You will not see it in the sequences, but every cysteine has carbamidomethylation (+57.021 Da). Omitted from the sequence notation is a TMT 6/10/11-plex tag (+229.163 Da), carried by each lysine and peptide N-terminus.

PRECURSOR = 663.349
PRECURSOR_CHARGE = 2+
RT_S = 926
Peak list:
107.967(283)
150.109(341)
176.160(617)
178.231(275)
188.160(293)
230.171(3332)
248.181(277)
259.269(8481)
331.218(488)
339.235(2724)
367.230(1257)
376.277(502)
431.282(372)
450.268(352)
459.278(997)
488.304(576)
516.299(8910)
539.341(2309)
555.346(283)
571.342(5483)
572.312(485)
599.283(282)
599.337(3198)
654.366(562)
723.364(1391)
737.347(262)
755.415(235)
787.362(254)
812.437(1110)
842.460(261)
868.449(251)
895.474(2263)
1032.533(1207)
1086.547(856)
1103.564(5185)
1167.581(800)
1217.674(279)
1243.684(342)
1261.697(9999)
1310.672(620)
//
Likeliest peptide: HM(ox)GTDYK
Conf.: high, 90%
Modifications: oxidation on M2; Elemental formula: C52[13C]8H94N12[15N]2O17S; Theoretical neutral mass: 1324.6851 Da; Intensity explained: 24%; Bonds covered: 6 of 6; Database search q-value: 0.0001; Protein match: Chaperone protein DnaK (dnaK, P17820); Species: Bacillus subtilis
Peak identities: 376.277 is y1+ | 539.341 is y2+ | 654.366 is y3+ | 755.415 is y4+ | 812.437 is y5+ | 367.230 is b1+ | 787.362 is b5+ | 895.474 is y6-CH4SO+ | 450.268 is b2-CH4SO+ | 723.364 is b5-CH4SO+ | 339.235 is a1+ | 230.171 is tag ion

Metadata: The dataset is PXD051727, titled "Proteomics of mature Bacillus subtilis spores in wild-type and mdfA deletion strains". The biological material was derived from Bacillus subtilis PY79. The sample: strain: PY79; material: mature spores; extract: high pH reversed-phase peptide fraction; fraction: 3. The proteins underwent trypsin digestion. The experiment used Orbitrap Fusion as its mass spectrometer.